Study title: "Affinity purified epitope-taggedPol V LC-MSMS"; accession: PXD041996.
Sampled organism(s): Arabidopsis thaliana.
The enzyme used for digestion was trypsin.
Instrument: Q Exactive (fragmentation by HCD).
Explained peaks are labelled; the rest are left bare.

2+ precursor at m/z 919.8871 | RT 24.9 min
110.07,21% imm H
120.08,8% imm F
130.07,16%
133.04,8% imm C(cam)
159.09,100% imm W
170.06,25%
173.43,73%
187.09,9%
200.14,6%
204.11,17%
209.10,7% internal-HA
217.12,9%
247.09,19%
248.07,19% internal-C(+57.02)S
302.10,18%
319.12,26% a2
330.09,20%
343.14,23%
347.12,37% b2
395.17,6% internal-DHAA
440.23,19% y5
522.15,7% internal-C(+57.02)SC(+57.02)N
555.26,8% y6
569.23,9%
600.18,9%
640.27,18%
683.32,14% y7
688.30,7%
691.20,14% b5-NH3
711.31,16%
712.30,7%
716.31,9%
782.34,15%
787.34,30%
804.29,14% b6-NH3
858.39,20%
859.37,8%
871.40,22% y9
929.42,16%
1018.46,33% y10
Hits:
* WC(+57.02)SC(+57.02)NIFSTQDHAAAA (good, 90%)
PTMs: carbamidomethylation on C2 and carbamidomethylation on C4; Chemical formula: C77H111N23O26S2; Monoisotopic mass: 1837.7512 Da; Mass error: +4.6 ppm; Cleavages seen: 6 of 15; Observed mass: 1837.760 Da; Cleavage: one end was not made by the enzyme; Order not fixed by the main ion series: W1-C2, S3-I6, S8-T9, H12-A16